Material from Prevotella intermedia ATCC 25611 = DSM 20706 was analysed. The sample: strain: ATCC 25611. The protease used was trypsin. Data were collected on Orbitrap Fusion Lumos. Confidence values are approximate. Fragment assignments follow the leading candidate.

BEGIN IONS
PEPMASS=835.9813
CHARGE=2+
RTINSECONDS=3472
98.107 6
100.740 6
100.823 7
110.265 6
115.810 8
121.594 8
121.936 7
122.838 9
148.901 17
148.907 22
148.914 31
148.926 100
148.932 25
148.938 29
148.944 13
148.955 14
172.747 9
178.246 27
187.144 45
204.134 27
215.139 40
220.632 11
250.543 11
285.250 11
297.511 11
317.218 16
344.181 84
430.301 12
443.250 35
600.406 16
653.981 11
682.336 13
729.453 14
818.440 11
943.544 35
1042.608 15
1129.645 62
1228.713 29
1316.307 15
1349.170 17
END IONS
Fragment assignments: y2 +GK (204.134); y3 +L (317.218); y4 +L (430.301); y6 +GI (600.406); y7 +E (729.453); y9 +DV (943.544); y10 +V (1042.608); y11 +S (1129.645); y12 +V (1228.713); b2 +TL (215.139); b3 +E (344.181); b4 +V (443.250); a2 (187.144)
Top candidate: TLEVVSVDVEGILLGK
Conf.: 0.99
Theoretical neutral mass: 1669.9502 Da | Explained intensity: 49% | Bond coverage: 11 of 15 | Neutral mass: 1669.948 Da | Residues whose order the peaks leave open: T1-L2, D8-V9, G11-I12, G15-K16